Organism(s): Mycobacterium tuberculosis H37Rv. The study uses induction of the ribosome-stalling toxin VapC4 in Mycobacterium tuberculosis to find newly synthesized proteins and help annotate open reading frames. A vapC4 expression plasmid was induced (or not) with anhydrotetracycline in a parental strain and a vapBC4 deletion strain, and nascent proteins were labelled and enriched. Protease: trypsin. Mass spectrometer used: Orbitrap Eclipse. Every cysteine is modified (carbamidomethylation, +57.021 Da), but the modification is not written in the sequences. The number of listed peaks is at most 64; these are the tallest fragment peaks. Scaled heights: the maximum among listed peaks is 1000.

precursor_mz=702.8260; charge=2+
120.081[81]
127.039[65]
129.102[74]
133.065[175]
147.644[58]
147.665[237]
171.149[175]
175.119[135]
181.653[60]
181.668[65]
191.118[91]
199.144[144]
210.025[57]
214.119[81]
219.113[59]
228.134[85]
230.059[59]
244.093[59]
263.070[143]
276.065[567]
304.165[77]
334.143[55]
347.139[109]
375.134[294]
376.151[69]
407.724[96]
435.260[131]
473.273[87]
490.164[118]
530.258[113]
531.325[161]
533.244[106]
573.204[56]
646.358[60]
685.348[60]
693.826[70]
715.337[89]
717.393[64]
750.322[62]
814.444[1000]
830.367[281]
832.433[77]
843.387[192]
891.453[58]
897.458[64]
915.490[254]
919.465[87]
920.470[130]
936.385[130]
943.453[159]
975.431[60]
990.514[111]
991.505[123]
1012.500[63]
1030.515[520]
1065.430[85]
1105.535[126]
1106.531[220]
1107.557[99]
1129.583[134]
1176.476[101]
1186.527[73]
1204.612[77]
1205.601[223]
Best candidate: CDVDTPADLTAAR
Est. probability: 0.99
PTMs: only the fixed ones; Molecular formula: C56H93N17O23S; Matched intensity: 42%; Taxon: Mycobacterium tuberculosis; Neutral mass: 1403.637 Da; Residues whose order the peaks leave open: C1-D2, L9-A12
Assigned peaks:
175.119	y1
276.065	b2
347.139	a3
375.134	b3
407.724	y8++
490.164	b4
531.325	y5
573.204	b5-H2O
646.358	y6
693.826	p-H2O++
717.393	y7
814.444	y8
915.490	y9
1012.500	y10-H2O
1030.515	y10
1129.583	y11